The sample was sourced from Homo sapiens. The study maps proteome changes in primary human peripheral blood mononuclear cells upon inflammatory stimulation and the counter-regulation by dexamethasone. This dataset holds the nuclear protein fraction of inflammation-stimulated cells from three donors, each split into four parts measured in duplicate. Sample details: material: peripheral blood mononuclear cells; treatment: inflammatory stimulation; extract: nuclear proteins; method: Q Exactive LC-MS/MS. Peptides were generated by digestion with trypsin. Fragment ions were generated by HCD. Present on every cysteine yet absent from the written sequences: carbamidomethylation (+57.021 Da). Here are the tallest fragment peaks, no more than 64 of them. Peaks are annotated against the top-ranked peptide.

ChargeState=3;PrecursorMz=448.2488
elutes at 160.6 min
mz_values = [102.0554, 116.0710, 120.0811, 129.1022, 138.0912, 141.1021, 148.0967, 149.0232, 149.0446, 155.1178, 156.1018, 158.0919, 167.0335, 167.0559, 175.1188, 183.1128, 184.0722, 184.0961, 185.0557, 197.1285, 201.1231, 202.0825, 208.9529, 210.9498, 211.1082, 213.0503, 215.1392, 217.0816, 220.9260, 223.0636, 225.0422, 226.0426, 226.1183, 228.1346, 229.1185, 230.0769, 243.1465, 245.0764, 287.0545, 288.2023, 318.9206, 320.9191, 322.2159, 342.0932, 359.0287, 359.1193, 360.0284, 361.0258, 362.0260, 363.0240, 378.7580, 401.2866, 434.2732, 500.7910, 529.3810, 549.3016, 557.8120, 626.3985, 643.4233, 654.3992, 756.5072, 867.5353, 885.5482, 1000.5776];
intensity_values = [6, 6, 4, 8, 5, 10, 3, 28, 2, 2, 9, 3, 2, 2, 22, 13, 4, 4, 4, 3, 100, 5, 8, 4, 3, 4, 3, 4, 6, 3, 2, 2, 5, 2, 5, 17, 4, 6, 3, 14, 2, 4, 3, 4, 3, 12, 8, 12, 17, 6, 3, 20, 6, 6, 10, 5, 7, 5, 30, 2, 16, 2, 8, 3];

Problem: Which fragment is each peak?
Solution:
* 175.1188 = y1
* 288.2023 = y2
* 401.2866 = y3
* 529.3810 = y4
* 643.4233 = y5
* 322.2159 = y5(2+)
* 756.5072 = y6
* 378.7580 = y6(2+)
* 885.5482 = y7
* 1000.5776 = y8
* 500.7910 = y8(2+)
* 557.8120 = y9(2+)
* 229.1185 = b2
* 158.0919 = y1-NH3
* 626.3985 = y5-NH3
* 867.5353 = y7-H2O
* 434.2732 = y7-H2O(2+)
* 549.3016 = y9-NH3(2+)
* 211.1082 = b2-H2O
* 201.1231 = a2
* 202.0825 = internal ND-CO
* 217.0816 = internal DE-CO
* 228.1346 = internal LN
* 230.0769 = internal ND
* 243.1465 = internal NK
* 245.0764 = internal DE
* 359.1193 = internal NDE
* 102.0554 = imm. E

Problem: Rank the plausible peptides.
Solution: DLNDEINKLLR, probability 0.99